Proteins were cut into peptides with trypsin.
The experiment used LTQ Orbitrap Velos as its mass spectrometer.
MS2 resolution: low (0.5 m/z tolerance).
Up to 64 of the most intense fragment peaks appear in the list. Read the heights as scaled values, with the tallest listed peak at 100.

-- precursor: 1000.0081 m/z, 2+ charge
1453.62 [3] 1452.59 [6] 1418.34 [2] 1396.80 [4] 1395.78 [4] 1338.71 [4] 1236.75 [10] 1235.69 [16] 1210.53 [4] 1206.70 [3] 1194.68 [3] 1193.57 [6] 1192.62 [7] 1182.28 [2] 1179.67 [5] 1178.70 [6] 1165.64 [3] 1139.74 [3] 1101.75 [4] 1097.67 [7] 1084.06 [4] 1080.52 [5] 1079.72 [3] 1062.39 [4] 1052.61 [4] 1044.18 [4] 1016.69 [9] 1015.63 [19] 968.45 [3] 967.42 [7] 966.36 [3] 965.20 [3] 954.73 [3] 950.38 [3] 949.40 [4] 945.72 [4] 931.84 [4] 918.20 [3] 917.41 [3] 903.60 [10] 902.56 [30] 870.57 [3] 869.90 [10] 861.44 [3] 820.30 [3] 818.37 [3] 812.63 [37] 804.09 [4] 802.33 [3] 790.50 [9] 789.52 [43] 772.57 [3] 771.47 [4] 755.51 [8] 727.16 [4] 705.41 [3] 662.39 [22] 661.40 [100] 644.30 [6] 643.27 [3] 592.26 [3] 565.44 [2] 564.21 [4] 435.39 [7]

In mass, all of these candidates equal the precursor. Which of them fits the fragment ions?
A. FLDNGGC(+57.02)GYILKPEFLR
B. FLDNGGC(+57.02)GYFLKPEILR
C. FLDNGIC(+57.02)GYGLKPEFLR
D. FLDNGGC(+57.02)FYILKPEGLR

Choose A, FLDNGGC(+57.02)GYILKPEFLR. Compare the matched b and y ions: 17 for A, 9 for B, 15 for C and 7 for D.

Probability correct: 99%
Peak labels: y3 = 435.39, y4 = 564.21, y5 = 661.40, y6 = 789.52, y7 = 902.56, y8 = 1015.63, y9 = 1178.70, y10 = 1235.69, y11 = 1395.78, y13^2+ = 755.51, y14^2+ = 812.63, y15^2+ = 869.90, b11 = 1210.53, b12 = 1338.71, y5-18 = 643.27, y5-17 = 644.30, y6-18 = 771.47, b9-18 = 966.36, b9-17 = 967.42, b10-17 = 1080.52, b11-18 = 1192.62, y5 isotope = 662.39, y6 isotope = 790.50, y7 isotope = 903.60, b9-17 isotope = 968.45, y8 isotope = 1016.69, y9 isotope = 1179.67, y10 isotope = 1236.75, y11 isotope = 1396.80